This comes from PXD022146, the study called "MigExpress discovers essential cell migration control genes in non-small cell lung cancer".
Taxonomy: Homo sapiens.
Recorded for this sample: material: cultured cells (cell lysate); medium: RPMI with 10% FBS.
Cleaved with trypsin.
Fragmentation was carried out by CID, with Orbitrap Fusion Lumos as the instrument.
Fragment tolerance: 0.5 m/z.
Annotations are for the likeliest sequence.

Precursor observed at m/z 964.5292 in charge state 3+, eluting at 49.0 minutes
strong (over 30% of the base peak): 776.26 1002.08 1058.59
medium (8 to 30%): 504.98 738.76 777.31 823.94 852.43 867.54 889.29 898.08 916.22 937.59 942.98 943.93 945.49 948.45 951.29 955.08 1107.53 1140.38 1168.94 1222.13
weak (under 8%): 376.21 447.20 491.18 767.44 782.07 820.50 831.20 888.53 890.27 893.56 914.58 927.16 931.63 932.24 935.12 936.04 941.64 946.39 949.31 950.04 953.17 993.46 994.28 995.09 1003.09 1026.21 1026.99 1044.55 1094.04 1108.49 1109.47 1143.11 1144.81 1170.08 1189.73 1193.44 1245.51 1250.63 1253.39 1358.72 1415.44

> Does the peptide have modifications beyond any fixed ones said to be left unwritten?
Yes, namely a TMT 6/10/11-plex tag on the N-terminus, oxidation on M1, a TMT 6/10/11-plex tag on K2 and a TMT 6/10/11-plex tag on K19.

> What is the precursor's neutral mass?
In daltons, 2890.566, from (m/z − 1.00728) × 3.

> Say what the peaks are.
376.21 = y1 | 491.18 = y2 | 776.26 = y5 | 889.29 = y6 | 1358.72 = y10 | 738.76 = b8++ | 767.44 = b9++ | 823.94 = b10++ | 852.43 = b11++ | 945.49 = b12++ | 1002.08 = b13++ | 1058.59 = b14++ | 1107.53 = b15++ | 777.31 = y5 isotope

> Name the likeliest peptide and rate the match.
- [TMT6plex]-M[Oxidation]K[TMT6plex]TYDTYVGIGWLIPGMDK[TMT6plex] [0.99]

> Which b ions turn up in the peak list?
b8, b9, b10, b11, b12, b13, b14 and b15.

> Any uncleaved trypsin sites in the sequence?
1 missed, following K2.